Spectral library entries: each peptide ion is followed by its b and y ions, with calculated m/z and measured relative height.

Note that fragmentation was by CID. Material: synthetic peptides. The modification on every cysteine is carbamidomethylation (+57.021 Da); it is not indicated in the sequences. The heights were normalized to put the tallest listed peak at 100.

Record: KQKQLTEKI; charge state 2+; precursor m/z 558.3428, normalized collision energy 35
{257.16, 4} (b2) / {260.20, 12} (y2)
{302.19, 1} (y5^2) / {366.22, 1} (y6^2)
{385.26, 5} (b3) / {389.24, 2} (y3)
{490.29, 9} (y4) / {492.80, 100} (b8^2)
{494.30, 14} (y8^2) / {603.37, 4} (y5)
{626.40, 5} (b5) / {727.45, 7} (b6)
{731.43, 8} (y6) / {856.49, 27} (b7)
{859.52, 16} (y7) / {984.58, 1} (b8)
{987.58, 12} (y8)

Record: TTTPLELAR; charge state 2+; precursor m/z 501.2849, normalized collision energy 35
{175.12, 8} (y1) / {203.10, 19} (b2)
{244.65, 1} (y4^2) / {246.16, 4} (y2)
{301.19, 1} (y5^2) / {304.15, 8} (b3)
{349.71, 8} (y6^2) / {359.24, 3} (y3)
{400.24, 70} (y7^2) / {450.76, 2} (y8^2)
{488.28, 3} (y4) / {514.29, 1} (b5)
{601.37, 3} (y5) / {643.33, 2} (b6)
{698.42, 100} (y6) / {756.41, 3} (b7)
{799.47, 73} (y7) / {827.45, 2} (b8)
{900.51, 1} (y8)

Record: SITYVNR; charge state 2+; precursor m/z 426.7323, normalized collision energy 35
{175.12, 1} (y1) / {201.12, 29} (b2)
{289.16, 3} (y2) / {302.17, 9} (b3)
{326.67, 9} (y5^2) / {383.22, 1} (y6^2)
{388.23, 8} (y3) / {465.23, 2} (b4)
{551.29, 13} (y4) / {564.30, 2} (b5)
{652.34, 100} (y5) / {678.35, 1} (b6)
{765.43, 1} (y6)

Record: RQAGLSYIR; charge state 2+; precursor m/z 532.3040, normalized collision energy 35
{175.12, 62} (y1) / {207.12, 1} (b4^2)
{285.17, 5} (b2) / {288.20, 6} (y2)
{307.17, 1} (b6^2) / {326.19, 1} (y5^2)
{356.20, 5} (b3) / {388.71, 4} (b7^2)
{390.22, 1} (y7^2) / {413.23, 5} (b4)
{445.25, 10} (b8^2) / {451.27, 7} (y3)
{454.25, 2} (y8^2) / {526.31, 17} (b5)
{538.30, 11} (y4) / {613.34, 36} (b6)
{651.38, 4} (y5) / {708.40, 25} (y6)
{776.40, 100} (b7) / {779.44, 54} (y7)
{889.49, 93} (b8) / {907.50, 91} (y8)

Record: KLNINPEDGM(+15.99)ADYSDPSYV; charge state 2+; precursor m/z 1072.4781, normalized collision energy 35
{356.23, 1} (b3) / {368.18, 1} (y3)
{465.23, 54} (y4) / {469.31, 9} (b4)
{491.25, 1} (b9^2) / {580.26, 10} (y5)
{583.36, 13} (b5) / {600.29, 1} (b11^2)
{657.80, 1} (b12^2) / {667.29, 6} (y6)
{680.41, 2} (b6) / {739.34, 1} (b13^2)
{782.85, 1} (b14^2) / {809.45, 16} (b7)
{830.36, 13} (y7) / {840.36, 4} (b15^2)
{888.89, 5} (b16^2) / {924.48, 49} (b8)
{932.41, 20} (b17^2) / {945.38, 6} (y8)
{981.50, 9} (b9) / {1013.94, 88} (b18^2)
{1016.42, 10} (y9) / {1128.54, 14} (b10)
{1163.46, 2} (y10) / {1199.57, 17} (b11)
{1220.48, 27} (y11) / {1314.60, 25} (b12)
{1335.50, 7} (y12) / {1464.55, 1} (y13)
{1477.66, 31} (b13) / {1561.60, 43} (y14)
{1564.69, 24} (b14) / {1675.64, 14} (y15)
{1679.72, 100} (b15) / {1776.77, 1} (b16)
{1788.73, 1} (y16) / {1863.81, 2} (b17)
{1902.77, 2} (y17)

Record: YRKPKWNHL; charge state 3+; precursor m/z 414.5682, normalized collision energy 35
{132.10, 7} (y1) / {192.11, 1} (y3^2)
{224.64, 1} (b3^2) / {269.16, 5} (y2)
{273.16, 1} (b4^2) / {285.15, 2} (y4^2)
{320.17, 4} (b2) / {337.21, 47} (b5^2)
{349.19, 2} (y5^2) / {383.20, 3} (y3)
{397.72, 7} (y6^2) / {430.25, 3} (b6^2)
{448.27, 10} (b3) / {461.77, 1} (y7^2)
{487.27, 9} (b7^2) / {539.82, 3} (y8^2)
{545.32, 2} (b4) / {555.80, 100} (b8^2)
{569.28, 8} (y4) / {673.41, 2} (b5)
{697.38, 1} (y5) / {794.43, 1} (y6)
{859.49, 1} (b6) / {922.53, 1} (y7)
{973.54, 1} (b7)

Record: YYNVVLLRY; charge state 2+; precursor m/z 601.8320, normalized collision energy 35
{182.08, 7} (y1) / {327.13, 13} (b2)
{332.21, 1} (y5^2) / {338.18, 29} (y2)
{441.18, 18} (b3) / {451.27, 30} (y3)
{511.30, 100} (b8^2) / {520.30, 11} (y8^2)
{540.25, 38} (b4) / {564.35, 45} (y4)
{639.31, 21} (b5) / {663.42, 69} (y5)
{752.40, 15} (b6) / {762.49, 12} (y6)
{865.48, 13} (b7) / {876.53, 31} (y7)
{1021.58, 31} (b8) / {1039.59, 2} (y8)

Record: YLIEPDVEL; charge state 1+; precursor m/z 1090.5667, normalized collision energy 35
{360.21, 1} (y3) / {390.24, 1} (b3)
{475.24, 2} (y4) / {519.28, 7} (b4)
{572.29, 100} (y5) / {616.33, 1} (b5)
{701.34, 23} (y6) / {731.36, 4} (b6)
{814.42, 7} (y7) / {830.43, 61} (b7)
{927.50, 1} (y8) / {959.47, 56} (b8)

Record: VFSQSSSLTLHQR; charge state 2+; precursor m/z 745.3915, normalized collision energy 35
{247.14, 6} (b2) / {303.18, 26} (y2)
{334.18, 1} (b3) / {440.24, 51} (y3)
{462.23, 2} (b4) / {471.26, 1} (y8^2)
{514.78, 12} (y9^2) / {549.27, 2} (b5)
{553.32, 36} (y4) / {594.31, 2} (b11^2)
{622.32, 100} (y11^2) / {636.30, 8} (b6)
{654.37, 61} (y5) / {658.34, 5} (b12^2)
{695.86, 48} (y12^2) / {723.33, 11} (b7)
{767.45, 24} (y6) / {836.41, 8} (b8)
{854.48, 34} (y7) / {937.46, 3} (b9)
{941.52, 42} (y8) / {1028.55, 38} (y9)
{1050.55, 4} (b10) / {1156.61, 10} (y10)
{1187.61, 19} (b11) / {1243.64, 16} (y11)
{1315.66, 9} (b12)

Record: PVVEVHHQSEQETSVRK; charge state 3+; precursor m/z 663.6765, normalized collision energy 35
{197.13, 10} (b2) / {201.64, 1} (y3^2)
{245.16, 1} (y4^2) / {296.20, 11} (b3)
{303.21, 3} (y2) / {331.19, 1} (b6^2)
{360.21, 2} (y6^2) / {399.72, 6} (b7^2)
{402.28, 4} (y3) / {424.24, 4} (y7^2)
{425.24, 21} (b4) / {463.75, 13} (b8^2)
{489.31, 14} (y4) / {507.26, 5} (b9^2)
{524.31, 12} (b5) / {532.27, 7} (y9^2)
{571.78, 12} (b10^2) / {590.36, 24} (y5)
{596.30, 13} (y10^2) / {635.81, 26} (b11^2)
{664.83, 1} (y11^2) / {700.33, 23} (b12^2)
{719.40, 19} (y6) / {733.36, 69} (y12^2)
{750.86, 6} (b13^2) / {782.89, 59} (y13^2)
{798.43, 10} (b7) / {843.91, 2} (b15^2)
{847.42, 100} (y14^2) / {847.46, 100} (y7)
{921.96, 25} (b16^2) / {926.48, 3} (b8)
{946.48, 39} (y16^2) / {976.51, 7} (y8)
{1013.52, 2} (b9) / {1063.54, 18} (y9)
{1142.56, 4} (b10) / {1191.60, 5} (y10)
{1270.62, 1} (b11) / {1328.66, 2} (y11)
{1399.66, 1} (b12)

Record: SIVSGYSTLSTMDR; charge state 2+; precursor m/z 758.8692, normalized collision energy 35
{290.15, 6} (y2) / {300.19, 6} (b3)
{387.22, 5} (b4) / {412.20, 1} (y7^2)
{421.19, 11} (y3) / {444.25, 4} (b5)
{522.23, 37} (y4) / {537.25, 1} (y9^2)
{565.76, 2} (y10^2) / {607.31, 21} (b6)
{609.27, 100} (y5) / {609.28, 100} (y11^2)
{658.81, 68} (y12^2) / {694.34, 16} (b7)
{715.35, 5} (y13^2) / {722.35, 29} (y6)
{795.39, 9} (b8) / {823.40, 31} (y7)
{908.47, 31} (b9) / {910.43, 65} (y8)
{995.50, 24} (b10) / {1073.49, 32} (y9)
{1096.55, 2} (b11) / {1130.51, 38} (y10)
{1217.55, 61} (y11) / {1227.59, 5} (b12)
{1316.62, 19} (y12) / {1342.62, 4} (b13)